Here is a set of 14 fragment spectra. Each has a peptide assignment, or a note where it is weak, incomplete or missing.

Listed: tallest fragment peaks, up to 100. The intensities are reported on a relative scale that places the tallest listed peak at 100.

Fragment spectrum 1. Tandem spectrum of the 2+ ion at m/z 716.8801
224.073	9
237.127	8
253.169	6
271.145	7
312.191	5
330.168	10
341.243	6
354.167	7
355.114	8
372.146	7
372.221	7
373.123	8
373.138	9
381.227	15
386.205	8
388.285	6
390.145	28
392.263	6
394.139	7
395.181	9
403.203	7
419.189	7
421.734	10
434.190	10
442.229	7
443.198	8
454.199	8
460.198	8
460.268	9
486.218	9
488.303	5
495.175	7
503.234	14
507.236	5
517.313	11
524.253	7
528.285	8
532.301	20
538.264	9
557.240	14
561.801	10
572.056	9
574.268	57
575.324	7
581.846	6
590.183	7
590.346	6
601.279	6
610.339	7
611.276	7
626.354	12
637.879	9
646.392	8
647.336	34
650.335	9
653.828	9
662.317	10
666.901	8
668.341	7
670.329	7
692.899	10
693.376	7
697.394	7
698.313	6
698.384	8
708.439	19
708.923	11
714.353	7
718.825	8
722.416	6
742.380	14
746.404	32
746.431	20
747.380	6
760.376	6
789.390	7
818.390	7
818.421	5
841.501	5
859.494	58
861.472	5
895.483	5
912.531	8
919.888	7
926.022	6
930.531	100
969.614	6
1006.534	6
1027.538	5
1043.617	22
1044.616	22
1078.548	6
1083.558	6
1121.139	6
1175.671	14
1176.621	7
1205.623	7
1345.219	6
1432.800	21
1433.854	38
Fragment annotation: y(9) at 930.531, y(8) at 859.494, b(5) at 574.268, y(6) at 647.336, y(7) at 746.404, b(3) at 390.145, y(10) at 1043.617, y(10) isotope at 1044.616, y(5) at 532.301, b(5)-NH3 at 557.240, b(4) at 503.234, y(8)-NH3 2+ at 421.734, int(NLAS) at 386.205, b(3)-NH3 at 373.123, y(9)-H2O at 912.531, b(6)-NH3 at 670.329, int(LVDN) at 442.229, int(SMIA) at 403.203
Interpretation: (+57.02)-NSMIALVDNLASK 45%; NSM(+57.02)IALVDNLASK 25%; other 30%
Too few site-determining ions to place the modification firmly.

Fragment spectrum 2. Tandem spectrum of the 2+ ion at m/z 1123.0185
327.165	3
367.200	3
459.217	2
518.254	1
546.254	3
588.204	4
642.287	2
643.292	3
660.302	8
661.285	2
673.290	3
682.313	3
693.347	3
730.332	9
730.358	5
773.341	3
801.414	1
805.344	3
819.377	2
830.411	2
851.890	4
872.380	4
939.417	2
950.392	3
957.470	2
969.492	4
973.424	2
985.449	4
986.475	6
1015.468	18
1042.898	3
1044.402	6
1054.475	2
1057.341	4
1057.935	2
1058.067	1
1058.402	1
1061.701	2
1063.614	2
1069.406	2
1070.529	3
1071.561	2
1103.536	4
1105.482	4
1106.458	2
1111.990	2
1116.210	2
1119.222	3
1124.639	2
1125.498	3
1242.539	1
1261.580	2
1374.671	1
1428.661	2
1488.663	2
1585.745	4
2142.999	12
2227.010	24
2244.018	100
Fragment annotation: y(9) at 1015.468, y(6) at 730.332, b(6) at 660.302, b(9) at 985.449, y(15) at 1585.745, b(8) at 872.380, b(5) at 546.254, b(3)-H2O at 327.165, b(4) at 459.217, b(10)-H2O at 1054.475, y(14) at 1488.663, b(6)-H2O at 642.287, b(14) at 1428.661, y(4) at 518.254, y(12)-H2O at 1242.539
Interpretation: (+57.02)-SLSNSNPDISGTPTSPDDEVR 70%; other 30%

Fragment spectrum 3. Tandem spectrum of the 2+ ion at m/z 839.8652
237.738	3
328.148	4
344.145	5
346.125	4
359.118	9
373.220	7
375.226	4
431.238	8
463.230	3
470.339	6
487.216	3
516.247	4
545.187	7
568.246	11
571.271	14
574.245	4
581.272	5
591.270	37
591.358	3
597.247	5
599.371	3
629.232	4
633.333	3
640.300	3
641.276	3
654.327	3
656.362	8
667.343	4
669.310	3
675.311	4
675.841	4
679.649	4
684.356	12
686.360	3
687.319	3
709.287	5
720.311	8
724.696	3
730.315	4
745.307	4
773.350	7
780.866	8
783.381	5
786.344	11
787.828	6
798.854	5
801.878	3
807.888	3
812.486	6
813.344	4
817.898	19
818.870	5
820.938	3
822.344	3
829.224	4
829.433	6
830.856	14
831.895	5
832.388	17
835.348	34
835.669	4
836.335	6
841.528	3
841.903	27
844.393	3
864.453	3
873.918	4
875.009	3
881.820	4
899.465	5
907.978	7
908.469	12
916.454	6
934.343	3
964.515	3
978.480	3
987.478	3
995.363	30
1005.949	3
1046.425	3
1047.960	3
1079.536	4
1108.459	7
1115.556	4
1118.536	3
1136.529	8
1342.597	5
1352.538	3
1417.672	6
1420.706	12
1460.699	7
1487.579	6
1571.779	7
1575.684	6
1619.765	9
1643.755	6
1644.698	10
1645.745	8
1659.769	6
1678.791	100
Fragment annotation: y(5) at 591.270, y(7) at 835.348, y(8) at 995.363, b(5) at 571.271, prec-H2O 2+ at 830.856, b(6) at 684.356, y(6) at 720.311, a(6) at 656.362, y(4) at 431.238, y(9) at 1108.459, b(13)-NH3 at 1487.579, int(LDD) at 344.145, y(5)-NH3 at 574.245, b(6)-NH3 at 667.343, b(7) at 844.393
Interpretation: VLDDQLC(+57.02)DEC(+57.02)QGAR 90%
PTMs: carbamidomethylation on C7 and carbamidomethylation on C10 | Chemical formula: C65H107N21O27S2 | Calculated monoisotopic mass: 1677.7087 Da

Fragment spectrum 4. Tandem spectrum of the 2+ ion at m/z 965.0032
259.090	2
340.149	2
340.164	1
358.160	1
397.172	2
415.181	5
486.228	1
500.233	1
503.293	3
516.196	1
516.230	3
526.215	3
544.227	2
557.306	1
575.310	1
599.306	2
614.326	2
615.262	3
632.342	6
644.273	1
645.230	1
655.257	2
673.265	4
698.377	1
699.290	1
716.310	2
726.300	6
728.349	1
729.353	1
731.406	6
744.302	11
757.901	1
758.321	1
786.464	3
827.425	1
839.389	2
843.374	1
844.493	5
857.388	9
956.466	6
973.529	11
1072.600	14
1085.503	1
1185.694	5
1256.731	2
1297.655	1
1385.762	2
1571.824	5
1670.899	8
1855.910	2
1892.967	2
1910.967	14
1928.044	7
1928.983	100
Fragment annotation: prec at 1928.983, y(9) at 1072.600, y(8) at 973.529, b(7) at 744.302, b(8) at 857.388, y(15) at 1670.899, b(9) at 956.466, y(6) at 731.406, y(5) at 632.342, b(7)-H2O at 726.300, y(14) at 1571.824, y(7) at 844.493, b(4) at 415.181, y(10) at 1185.694, b(6) at 673.265, y(4) at 503.293, b(5)-H2O at 526.215, a(5) at 516.230, a(7) at 716.310, b(4)-H2O at 397.172, b(5) at 544.227, y(11) at 1256.731, b(3)-H2O at 340.149, b(6)-H2O at 655.257, b(8)-H2O at 839.389, y(12) at 1385.762, b(2) at 259.090, y(5)-H2O at 614.326, y(13) 2+ at 757.901, int(ENGK(+57.02)) at 486.228, b(3) at 358.160, b(10) at 1085.503, b(12) at 1297.655, y(15)-NH3 2+ at 827.425
Interpretation: EEVGEEAIVELVENGK(+57.02)K 65%; other 35%

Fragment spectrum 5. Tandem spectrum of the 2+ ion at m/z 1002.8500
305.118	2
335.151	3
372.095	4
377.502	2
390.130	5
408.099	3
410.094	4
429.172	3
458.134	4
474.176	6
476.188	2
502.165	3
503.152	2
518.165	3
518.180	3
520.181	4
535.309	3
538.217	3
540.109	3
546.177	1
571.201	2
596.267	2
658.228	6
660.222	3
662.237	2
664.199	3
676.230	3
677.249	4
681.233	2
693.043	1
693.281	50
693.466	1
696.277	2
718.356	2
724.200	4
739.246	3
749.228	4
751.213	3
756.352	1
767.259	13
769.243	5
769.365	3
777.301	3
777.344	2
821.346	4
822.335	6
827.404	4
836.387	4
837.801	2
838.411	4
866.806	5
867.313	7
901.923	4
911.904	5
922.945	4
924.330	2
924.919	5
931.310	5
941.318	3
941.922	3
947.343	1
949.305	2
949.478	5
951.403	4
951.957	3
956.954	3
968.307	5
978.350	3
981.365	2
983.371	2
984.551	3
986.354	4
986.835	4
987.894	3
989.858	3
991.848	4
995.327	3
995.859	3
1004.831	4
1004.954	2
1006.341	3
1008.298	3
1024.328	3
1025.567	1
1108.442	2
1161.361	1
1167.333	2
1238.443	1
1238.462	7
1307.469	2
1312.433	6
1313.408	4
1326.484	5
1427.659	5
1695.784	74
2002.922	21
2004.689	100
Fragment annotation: prec at 2004.689, y(5) at 693.281, b(6) at 767.259, y(9) at 1238.462, y(13) 2+ isotope at 867.313, b(10) at 1312.433, y(13) 2+ at 866.806, b(6)-H2O at 749.228, y(6) at 821.346, b(4) at 520.181, y(2) at 335.151, b(8) at 1024.328, int(SC(+57.02)C(+57.02)) at 408.099, b(4)-H2O at 502.165, b(4)-NH3 at 503.152, y(7) at 981.365, y(8) 2+ at 571.201, y(10)-H2O at 1307.469, b(9)-NH3 at 1167.333, int(PC(+57.02)C(+57.02)Q) at 546.177
Interpretation: (+57.02)-TNSC(+57.02)C(+57.02)SPC(+57.02)C(+57.02)QPTC(+57.02)C(+57.02)R 70%; other 30%

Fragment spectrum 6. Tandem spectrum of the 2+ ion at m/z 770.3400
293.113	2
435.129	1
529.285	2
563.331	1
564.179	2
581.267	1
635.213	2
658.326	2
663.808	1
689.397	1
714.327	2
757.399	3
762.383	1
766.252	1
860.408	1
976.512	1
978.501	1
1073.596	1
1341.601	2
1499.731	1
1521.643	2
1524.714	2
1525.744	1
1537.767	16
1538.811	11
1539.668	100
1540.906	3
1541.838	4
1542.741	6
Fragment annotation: prec at 1539.668, y(6)-NH3 at 757.399, b(4) at 564.179, y(5)-NH3 at 658.326, b(5) at 635.213, y(4)-NH3 at 529.285, b(6) at 766.252, b(3) at 435.129, y(8) at 976.512
Interpretation: C(+57.02)Q(-17.03)YEAMVETNRR 40%; other 60%

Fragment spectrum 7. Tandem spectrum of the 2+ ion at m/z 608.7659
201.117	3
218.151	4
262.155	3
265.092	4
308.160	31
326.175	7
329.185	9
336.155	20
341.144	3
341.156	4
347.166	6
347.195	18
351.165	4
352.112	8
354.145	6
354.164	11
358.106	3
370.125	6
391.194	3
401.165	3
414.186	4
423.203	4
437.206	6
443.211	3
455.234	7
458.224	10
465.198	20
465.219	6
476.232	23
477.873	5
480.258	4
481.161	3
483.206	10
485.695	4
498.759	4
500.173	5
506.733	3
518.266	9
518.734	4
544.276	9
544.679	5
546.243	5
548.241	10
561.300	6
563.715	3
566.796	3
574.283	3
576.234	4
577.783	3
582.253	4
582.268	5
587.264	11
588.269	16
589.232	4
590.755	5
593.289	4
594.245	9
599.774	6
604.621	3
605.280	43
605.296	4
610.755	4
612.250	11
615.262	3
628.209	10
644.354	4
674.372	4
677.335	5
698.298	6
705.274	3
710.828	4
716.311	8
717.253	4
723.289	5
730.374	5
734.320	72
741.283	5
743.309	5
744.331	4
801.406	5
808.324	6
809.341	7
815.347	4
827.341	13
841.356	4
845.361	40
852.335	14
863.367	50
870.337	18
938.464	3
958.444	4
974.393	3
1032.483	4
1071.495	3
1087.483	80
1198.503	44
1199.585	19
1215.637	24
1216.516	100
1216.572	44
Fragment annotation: prec at 1216.516, y(9) at 1087.483, y(6) at 734.320, y(7) at 863.367, y(5) at 605.280, y(7)-H2O at 845.361, y(4) at 476.232, b(3)-H2O at 336.155, b(4)-H2O at 465.198, b(7) at 870.337, y(3) at 347.195, b(7)-H2O at 852.335, b(5) at 612.250, y(5)-H2O at 587.264, b(3) at 354.164, y(4)-H2O at 458.224, b(4) at 483.206, b(5)-H2O at 594.245, y(3)-H2O at 329.185, y(6)-H2O at 716.311, a(3) at 326.175, b(6) at 741.283, b(6)-H2O at 723.289, y(2) at 218.151, y(8)-H2O at 958.444
Interpretation: EQ(-17.03)LEEEEEAK 70%; other 30%

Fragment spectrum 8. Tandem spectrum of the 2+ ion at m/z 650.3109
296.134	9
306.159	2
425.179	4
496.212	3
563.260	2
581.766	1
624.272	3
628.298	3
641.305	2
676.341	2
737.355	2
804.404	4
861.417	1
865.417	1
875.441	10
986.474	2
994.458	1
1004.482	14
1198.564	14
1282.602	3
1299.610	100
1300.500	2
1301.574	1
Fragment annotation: prec at 1299.610, y(9) at 1198.564, y(8) at 1004.482, y(7) at 875.441, b(2) at 296.134, b(3) at 425.179, y(6) at 804.404, b(4) at 496.212, b(5) at 624.272, y(5) at 676.341, y(8)-H2O at 986.474, prec-H2O 2+ at 641.305, b(6) at 737.355, y(4) at 563.260, y(2) at 306.159, b(8) at 994.458, b(7) at 865.417
Interpretation: TH(+57.02)EAQIQEMR 70%; (+57.02)-THEAQIQEMR 5%; other 25%
Too few site-determining ions to place the modification firmly.

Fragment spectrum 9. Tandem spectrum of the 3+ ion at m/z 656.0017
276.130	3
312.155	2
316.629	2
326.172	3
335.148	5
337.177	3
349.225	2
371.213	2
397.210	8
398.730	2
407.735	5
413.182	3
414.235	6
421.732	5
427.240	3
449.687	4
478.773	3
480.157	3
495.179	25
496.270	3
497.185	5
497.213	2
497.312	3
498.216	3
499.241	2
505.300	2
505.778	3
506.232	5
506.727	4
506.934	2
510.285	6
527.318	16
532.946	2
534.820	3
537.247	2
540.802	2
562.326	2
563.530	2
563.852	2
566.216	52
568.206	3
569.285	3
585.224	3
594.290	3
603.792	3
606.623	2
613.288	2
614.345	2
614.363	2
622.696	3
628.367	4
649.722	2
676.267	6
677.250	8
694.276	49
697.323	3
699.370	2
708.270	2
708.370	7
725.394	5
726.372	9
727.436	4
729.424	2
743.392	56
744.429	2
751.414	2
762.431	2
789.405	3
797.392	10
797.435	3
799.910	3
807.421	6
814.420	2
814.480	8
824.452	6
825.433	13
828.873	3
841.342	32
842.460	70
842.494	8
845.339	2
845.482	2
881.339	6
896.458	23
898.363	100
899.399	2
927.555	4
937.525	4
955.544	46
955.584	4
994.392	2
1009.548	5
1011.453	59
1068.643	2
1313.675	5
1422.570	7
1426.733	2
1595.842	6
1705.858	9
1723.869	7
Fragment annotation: y(7) at 898.363, b(7) at 842.460, y(8) at 1011.453, b(6) at 743.392, y(4) at 566.216, y(5) at 694.276, b(8) at 955.544, y(6) at 841.342, y(3) at 495.179, b(4) at 527.318, b(7)-NH3 at 825.433, b(6)-NH3 at 726.372, b(3)-NH3 at 397.210, y(5)-NH3 at 677.250, b(3) at 414.235, b(14)-H2O 2+ at 807.421, b(7)-H2O at 824.452, b(4)-NH3 at 510.285, y(7)-NH3 at 881.339, y(8) 2+ at 506.232, b(7) 2+ at 421.732, y(2) at 335.148, b(5) at 628.367, b(8)-H2O at 937.525, y(7) 2+ at 449.687, a(8) at 927.555, b(9) 2+ at 534.820, y(10)-NH3 2+ at 603.792, b(9) at 1068.643
Interpretation: (+57.02)-DLKITDVIIGFQAC(+57.02)C(+57.02)R 55%; DLK(+57.02)ITDVIIGFQAC(+57.02)C(+57.02)R 15%; D(+57.02)LKITDVIIGFQAC(+57.02)C(+57.02)R 5%; other 25%
Too few site-determining ions to place the modification firmly.

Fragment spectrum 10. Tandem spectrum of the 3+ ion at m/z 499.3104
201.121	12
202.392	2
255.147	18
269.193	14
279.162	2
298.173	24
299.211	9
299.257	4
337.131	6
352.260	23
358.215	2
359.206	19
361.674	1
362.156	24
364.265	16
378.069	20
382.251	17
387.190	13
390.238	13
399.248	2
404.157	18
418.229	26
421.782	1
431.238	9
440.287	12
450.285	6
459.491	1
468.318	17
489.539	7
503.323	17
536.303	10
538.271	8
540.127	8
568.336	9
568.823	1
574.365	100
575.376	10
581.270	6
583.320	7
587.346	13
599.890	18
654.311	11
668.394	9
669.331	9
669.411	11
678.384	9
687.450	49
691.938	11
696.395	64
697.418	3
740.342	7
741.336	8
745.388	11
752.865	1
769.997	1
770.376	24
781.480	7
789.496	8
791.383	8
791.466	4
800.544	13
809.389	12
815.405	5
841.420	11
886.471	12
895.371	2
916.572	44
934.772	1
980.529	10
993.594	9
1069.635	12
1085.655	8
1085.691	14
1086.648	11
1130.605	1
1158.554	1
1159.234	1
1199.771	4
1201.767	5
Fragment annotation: y(5) at 574.365, b(7) at 696.395, y(6) at 687.450, b(3) at 298.173, y(11) 2+ at 599.890, y(4) at 503.323, y(7) at 800.544, a(7) at 668.394, b(10) at 993.594, b(7)-H2O at 678.384, y(10) at 1085.655, b(8)-H2O at 791.466
Interpretation: PSLLGLDLLASLKR 70%; other 30%

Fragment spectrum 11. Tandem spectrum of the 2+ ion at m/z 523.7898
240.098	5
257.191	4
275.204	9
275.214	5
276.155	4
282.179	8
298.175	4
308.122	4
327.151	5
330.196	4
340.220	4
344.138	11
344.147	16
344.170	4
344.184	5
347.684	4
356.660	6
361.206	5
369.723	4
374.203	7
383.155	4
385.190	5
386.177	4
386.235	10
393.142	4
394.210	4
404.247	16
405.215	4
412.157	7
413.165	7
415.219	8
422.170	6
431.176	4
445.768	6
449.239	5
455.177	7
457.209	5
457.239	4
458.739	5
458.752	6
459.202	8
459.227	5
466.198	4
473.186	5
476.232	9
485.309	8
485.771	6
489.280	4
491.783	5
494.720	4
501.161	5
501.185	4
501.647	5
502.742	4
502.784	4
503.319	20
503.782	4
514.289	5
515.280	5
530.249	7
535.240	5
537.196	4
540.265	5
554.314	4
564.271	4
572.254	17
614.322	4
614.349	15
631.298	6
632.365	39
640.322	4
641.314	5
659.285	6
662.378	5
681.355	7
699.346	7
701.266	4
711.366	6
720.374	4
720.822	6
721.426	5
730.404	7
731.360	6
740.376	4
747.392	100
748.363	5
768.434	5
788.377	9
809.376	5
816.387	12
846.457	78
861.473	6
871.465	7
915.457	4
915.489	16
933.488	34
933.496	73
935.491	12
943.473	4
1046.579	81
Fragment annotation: y(6) at 747.392, prec at 1046.579, y(7) at 846.457, y(5) at 632.365, y(8) at 933.488, y(4) at 503.319, int(VDE) at 344.147, y(8)-H2O at 915.489, y(3) at 404.247, y(5)-H2O at 614.349, y(3)-H2O at 386.235, y(2) at 275.204, b(3)-H2O at 282.179, b(4) at 415.219, y(4)-H2O at 485.309, y(6) 2+ at 374.203, int(DEVE) at 473.186, y(8)-NH3 2+ at 458.739, prec-NH3 2+ at 515.280, int(SVDE) at 431.176
Interpretation: LSVDEVEKK 99%
PTMs: none | Chemical formula: C45H79N11O17 | Calculated monoisotopic mass: 1045.5655 Da

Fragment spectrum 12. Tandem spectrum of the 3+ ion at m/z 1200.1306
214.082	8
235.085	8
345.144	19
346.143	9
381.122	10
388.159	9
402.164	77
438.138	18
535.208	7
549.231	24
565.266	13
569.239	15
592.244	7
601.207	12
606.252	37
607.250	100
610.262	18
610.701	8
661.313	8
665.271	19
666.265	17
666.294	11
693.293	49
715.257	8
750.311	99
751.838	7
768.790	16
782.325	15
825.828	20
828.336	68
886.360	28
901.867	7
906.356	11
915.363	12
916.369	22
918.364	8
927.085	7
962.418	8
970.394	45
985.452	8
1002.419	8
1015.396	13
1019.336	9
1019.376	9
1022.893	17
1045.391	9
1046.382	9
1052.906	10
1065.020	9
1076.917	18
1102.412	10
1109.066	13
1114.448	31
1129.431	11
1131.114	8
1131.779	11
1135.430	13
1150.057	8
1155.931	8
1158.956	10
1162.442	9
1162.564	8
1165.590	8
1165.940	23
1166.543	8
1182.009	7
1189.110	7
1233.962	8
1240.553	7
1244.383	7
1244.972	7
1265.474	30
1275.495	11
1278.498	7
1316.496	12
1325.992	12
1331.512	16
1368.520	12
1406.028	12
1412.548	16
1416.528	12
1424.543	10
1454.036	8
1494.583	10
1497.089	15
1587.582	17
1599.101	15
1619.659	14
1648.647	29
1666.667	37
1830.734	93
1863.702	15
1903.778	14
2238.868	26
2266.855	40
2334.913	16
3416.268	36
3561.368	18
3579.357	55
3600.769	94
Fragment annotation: y(5) isotope at 607.250, y(7) at 750.311, y(3) at 402.164, b(8) at 828.336, y(6) at 693.293, y(9) at 970.394, b(22) at 2266.855, y(5) at 606.252, b(17) at 1666.667, b(34) at 3416.268, y(11) at 1114.448, b(12) at 1265.474, b(17)-H2O at 1648.647, a(22) at 2238.868, y(4) at 549.231, y(2) at 345.144, b(7) at 665.271, y(13) at 1331.512, b(11) at 1102.412, int(C(+57.02)GY) at 381.122, y(14) at 1494.583, b(10) at 1045.391, b(4) at 388.159
Interpretation: GLGC(+57.02)GYGYGC(+57.02)GYGSGSLYGC(+57.02)GYGC(+57.02)GSGYGSGFGYY as its M+1 isotope 99%
PTMs: carbamidomethylation on C4, carbamidomethylation on C10, carbamidomethylation on C20 and carbamidomethylation on C24 | Chemical formula: C157H205N39O52S4 | Calculated monoisotopic mass: 3596.3479 Da

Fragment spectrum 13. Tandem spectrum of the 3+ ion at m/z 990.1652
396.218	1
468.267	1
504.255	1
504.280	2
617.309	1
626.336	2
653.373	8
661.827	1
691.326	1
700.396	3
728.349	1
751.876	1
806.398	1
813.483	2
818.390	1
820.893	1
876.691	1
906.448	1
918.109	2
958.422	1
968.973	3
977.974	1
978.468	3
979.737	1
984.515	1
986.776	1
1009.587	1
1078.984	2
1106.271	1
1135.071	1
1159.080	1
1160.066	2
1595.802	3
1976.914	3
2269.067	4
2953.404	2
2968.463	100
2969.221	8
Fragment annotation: prec at 2968.463, b(6) at 653.373, b(22) at 2269.067, y(7) at 700.396, y(8) at 813.483, b(13)-NH3 2+ at 661.827, y(16)-H2O 2+ at 806.398
Interpretation: ARPSQLPEQSSSAQQN(+0.98)GSVSDISPVQAAK 40%; ARPSQLPEQSSSAQQNGSVSDISPVQAAK as its M+1 isotope 10%; other 50%
A deamidated peptide is hard to tell from a heavier isotope of the unmodified one.

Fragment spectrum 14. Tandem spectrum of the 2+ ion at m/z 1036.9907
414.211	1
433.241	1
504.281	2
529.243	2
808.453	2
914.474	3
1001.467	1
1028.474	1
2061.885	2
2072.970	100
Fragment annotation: prec at 2072.970, y(10) at 914.474, b(5) at 529.243, y(5) at 504.281, y(21) 2+ at 1001.467, prec-NH3 2+ at 1028.474, y(4) at 433.241
Interpretation: APC(+71.04)VSESQSAGAGPANAATQGK 35%; other 65%

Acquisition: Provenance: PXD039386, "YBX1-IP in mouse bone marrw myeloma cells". Sample species: Mus musculus. Sample details: material: bone marrow myeloma cells; treatment: immunoprecipitation with anti-YBX1 antibody; extract: YBX1 immunoprecipitate, in-gel trypsin digest. The sample was digested using trypsin. Fragmentation by CID; spectra measured on Q Exactive HF.